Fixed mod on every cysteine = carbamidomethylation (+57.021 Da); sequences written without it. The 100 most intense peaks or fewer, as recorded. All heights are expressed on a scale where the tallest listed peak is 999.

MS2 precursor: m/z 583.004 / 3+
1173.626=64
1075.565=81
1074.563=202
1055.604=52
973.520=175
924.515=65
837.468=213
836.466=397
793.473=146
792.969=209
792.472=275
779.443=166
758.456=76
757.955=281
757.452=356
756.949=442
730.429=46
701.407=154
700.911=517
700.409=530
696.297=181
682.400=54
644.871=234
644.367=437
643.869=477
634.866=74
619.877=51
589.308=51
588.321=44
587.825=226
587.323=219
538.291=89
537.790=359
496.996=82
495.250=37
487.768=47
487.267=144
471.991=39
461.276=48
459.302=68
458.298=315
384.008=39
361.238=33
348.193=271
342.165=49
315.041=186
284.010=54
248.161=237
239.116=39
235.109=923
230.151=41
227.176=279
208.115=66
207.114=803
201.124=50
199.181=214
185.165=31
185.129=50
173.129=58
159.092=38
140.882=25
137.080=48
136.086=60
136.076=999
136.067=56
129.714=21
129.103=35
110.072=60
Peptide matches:
  YAILLVTHGPSHPITK (high, 99%)
Modified residues: none
Formula: C82H131N21O21
Calculated mass: 1745.9828 Da
Share of listed intensity explained: 90%
Protein match: Histone-lysine N-methyltransferase SMYD1 (SMYD1, Q8NB12)
Taxon: Homo sapiens
Order taken from the database: P10-H12, P13-I14, T15-K16
Explained peaks: 136.08 immonium Y, 235.11 b2, 207.11 a2, 700.41 y13++, 700.91 y13++ 13C, 643.87 y12++, 756.95 y14++, 644.37 y12++ 13C, 836.47 y8, 537.79 y10++, 757.45 y14++ 13C, 458.30 y4, 757.96 y14++ 13C2, 227.18 int IL, 792.47 y15++, 348.19 b3, 248.16 y2, 644.87 y12++ 13C2, 587.83 y11++ 13C, 587.32 y11++, 199.18 int IL-CO, 837.47 y8 13C, 792.97 y15++ 13C, 1074.56 y10, 973.52 y9, 779.44 y7, 701.41 y13++ 13C2, 793.47 y15++ 13C2, 487.27 y9++, 538.29 y10++ 13C, 1075.57 y10 13C, 758.46 y14++ 13C3, 634.87 y12-H2O++, 459.30 y4 13C, 208.12 a2 13C, 1173.63 y11, 110.07 immonium H, 173.13 int VT-CO, 185.13 int AI, 201.12 int VT, 461.28 b4, 137.08 immonium Y 13C, 487.77 y9++ 13C, 588.32 y11++ 13C2, 230.15 y2-H2O, 239.12 int TH, 129.10 y1-H2O

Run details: The sample derives from Homo sapiens. The method of fragmentation was HCD.